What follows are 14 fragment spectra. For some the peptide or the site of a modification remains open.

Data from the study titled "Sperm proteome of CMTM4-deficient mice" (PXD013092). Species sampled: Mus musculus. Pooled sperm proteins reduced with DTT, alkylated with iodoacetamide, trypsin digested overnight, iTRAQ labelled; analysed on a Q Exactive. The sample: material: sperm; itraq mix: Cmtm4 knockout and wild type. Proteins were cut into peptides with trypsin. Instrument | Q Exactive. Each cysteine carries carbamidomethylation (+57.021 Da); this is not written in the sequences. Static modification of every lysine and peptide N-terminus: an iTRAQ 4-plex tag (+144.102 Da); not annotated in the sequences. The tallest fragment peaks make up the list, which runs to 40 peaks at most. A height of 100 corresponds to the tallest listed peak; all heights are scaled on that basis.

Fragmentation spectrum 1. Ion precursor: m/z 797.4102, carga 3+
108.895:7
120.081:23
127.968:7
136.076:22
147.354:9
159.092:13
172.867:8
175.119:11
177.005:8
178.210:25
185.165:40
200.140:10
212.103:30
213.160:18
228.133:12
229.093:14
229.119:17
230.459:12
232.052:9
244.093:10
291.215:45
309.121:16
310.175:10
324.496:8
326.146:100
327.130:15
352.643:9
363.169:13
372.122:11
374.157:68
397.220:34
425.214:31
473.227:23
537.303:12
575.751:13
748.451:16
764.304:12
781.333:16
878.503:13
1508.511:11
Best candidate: none found
Observed mass: 2389.209 Da

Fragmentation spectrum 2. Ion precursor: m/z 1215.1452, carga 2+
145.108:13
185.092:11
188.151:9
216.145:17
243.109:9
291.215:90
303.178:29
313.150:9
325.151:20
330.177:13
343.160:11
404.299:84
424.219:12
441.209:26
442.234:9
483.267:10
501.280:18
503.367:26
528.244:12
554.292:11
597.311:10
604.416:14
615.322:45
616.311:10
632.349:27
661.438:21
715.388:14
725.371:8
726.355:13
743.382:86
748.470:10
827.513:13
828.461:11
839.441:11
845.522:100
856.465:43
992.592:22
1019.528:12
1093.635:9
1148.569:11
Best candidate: not identified
Observed mass: 2428.276 Da

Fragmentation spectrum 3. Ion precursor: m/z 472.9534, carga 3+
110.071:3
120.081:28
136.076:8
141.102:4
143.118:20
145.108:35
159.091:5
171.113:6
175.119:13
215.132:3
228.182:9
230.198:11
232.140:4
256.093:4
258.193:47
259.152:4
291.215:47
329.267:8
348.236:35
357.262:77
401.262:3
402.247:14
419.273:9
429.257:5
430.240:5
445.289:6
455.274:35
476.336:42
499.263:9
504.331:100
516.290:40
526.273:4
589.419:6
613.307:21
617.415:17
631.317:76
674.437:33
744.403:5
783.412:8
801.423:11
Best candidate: no confident match
Observed mass: 1415.838 Da

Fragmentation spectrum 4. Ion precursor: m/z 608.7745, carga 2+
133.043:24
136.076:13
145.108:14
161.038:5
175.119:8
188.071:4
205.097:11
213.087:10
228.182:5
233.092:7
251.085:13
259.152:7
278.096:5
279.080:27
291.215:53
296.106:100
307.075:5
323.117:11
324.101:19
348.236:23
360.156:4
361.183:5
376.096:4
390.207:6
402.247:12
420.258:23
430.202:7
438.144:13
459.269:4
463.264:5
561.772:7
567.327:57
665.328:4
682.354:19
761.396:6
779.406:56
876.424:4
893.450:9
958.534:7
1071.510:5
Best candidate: no confident match
Observed mass: 1215.534 Da

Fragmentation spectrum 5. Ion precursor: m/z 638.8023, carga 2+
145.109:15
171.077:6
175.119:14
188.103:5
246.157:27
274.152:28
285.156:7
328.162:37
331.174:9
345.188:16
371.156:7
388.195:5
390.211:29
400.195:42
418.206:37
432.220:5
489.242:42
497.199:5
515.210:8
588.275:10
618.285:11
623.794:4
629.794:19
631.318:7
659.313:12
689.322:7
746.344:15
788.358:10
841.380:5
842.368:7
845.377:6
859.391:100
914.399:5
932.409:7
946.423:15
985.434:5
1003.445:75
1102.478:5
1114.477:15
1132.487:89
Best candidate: unknown
Observed mass: 1275.590 Da

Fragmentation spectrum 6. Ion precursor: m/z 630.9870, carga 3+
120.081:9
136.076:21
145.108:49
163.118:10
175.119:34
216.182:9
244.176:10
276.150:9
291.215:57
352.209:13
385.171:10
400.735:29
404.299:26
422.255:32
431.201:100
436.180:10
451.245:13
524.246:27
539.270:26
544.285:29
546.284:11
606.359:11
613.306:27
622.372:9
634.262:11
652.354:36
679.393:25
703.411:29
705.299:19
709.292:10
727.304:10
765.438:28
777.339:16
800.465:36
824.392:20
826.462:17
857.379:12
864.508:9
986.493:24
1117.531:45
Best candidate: unidentified
Observed mass: 1889.939 Da

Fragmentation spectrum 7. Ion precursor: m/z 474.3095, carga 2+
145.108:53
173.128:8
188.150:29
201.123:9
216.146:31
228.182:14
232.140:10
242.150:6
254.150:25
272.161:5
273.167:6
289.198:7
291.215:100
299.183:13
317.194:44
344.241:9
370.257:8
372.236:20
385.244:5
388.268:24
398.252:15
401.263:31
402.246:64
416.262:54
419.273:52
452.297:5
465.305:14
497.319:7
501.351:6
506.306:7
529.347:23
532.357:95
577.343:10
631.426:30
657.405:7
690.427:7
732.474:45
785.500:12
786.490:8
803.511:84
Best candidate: no reliable match
Observed mass: 946.604 Da

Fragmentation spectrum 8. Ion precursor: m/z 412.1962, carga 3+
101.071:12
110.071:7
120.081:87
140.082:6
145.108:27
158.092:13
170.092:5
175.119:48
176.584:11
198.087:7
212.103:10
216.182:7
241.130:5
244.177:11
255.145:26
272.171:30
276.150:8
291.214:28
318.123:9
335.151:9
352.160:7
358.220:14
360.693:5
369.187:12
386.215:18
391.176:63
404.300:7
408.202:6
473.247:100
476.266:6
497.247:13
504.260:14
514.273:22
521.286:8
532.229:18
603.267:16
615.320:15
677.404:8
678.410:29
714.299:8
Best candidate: unidentified
Observed mass: 1233.567 Da

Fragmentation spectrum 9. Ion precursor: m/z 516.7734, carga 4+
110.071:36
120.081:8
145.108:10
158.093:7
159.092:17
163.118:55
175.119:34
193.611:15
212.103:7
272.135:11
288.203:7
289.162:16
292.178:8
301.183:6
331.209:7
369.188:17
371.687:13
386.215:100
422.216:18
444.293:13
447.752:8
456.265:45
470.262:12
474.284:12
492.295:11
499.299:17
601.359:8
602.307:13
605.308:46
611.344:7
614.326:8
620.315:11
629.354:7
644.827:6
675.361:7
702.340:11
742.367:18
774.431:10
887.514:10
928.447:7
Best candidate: not identified
Observed mass: 2063.064 Da

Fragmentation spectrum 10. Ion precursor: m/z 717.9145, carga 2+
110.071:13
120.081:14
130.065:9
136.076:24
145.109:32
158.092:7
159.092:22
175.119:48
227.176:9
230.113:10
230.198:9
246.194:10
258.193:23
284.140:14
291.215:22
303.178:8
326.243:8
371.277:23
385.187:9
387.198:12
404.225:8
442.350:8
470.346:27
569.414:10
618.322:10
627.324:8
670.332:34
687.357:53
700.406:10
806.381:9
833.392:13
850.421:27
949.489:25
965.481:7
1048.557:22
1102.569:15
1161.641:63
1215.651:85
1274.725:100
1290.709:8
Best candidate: not identified
Observed mass: 1433.814 Da

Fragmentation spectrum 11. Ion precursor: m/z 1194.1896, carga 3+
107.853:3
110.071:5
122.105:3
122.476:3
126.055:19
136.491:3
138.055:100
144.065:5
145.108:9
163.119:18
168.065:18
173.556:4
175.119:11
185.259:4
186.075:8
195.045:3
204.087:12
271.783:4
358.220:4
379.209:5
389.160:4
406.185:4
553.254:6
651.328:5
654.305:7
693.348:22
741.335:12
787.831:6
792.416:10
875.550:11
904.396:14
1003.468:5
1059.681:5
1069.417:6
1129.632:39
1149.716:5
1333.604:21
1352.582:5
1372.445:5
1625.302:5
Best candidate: not identified
Observed mass: 3579.547 Da

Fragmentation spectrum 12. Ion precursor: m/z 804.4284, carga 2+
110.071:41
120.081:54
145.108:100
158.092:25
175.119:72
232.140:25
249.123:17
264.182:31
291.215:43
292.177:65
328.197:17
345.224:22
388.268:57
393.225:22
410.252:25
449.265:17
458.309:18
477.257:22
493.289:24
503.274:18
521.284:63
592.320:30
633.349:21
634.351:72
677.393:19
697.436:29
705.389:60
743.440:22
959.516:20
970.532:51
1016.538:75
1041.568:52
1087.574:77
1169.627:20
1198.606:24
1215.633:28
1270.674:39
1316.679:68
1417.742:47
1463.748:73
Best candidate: unknown
Observed mass: 1606.842 Da

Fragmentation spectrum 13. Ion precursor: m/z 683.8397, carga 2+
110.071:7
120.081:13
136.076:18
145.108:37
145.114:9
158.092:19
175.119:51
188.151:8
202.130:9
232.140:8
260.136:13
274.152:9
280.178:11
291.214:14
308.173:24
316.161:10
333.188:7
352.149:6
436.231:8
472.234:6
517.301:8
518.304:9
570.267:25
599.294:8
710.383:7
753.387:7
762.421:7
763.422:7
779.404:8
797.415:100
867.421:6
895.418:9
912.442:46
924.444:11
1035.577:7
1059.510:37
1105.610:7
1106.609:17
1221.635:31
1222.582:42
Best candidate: YFDDYEVK - 0.35 / none of these - 0.65
Observed mass: 1365.665 Da
Marked peaks: imm. F = 120.081; imm. Y = 136.076; tag ion = 145.108; a(1) = 280.178; y(1) = 291.214; b(1) = 308.173; y(4)-NH3++ = 333.188; b(3) = 570.267; y(5)-H2O = 779.404; y(5) = 797.415; y(6)-NH3 = 895.418; y(6) = 912.442; y(7) = 1059.510

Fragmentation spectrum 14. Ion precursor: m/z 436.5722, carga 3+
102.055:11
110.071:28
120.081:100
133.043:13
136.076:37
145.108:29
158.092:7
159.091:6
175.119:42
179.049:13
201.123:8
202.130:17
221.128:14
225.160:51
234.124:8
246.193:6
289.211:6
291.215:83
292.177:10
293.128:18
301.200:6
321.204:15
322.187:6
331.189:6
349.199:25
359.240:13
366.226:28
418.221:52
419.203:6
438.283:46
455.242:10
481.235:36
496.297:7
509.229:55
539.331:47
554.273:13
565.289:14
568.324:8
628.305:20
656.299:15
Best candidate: GFCFITFK - 0.95
Precursor mass error: -3.0 ppm
Cleavages seen: 7 of 7
From protein: Heterogeneous nuclear ribonucleoprotein D0 (Hnrnpd, Q60668)
Observed mass: 1306.695 Da
Order not shown by the fragments: none
Marked peaks: imm. F = 120.081; imm. C(cam) = 133.043; tag ion = 145.108; b(1) = 202.130; y(1) = 291.215; a(2) = 321.204; b(2)-H2O = 331.189; b(2) = 349.199; y(2) = 438.283; a(3) = 481.235; b(3) = 509.229; y(3) = 539.331; a(4) = 628.305; b(4) = 656.299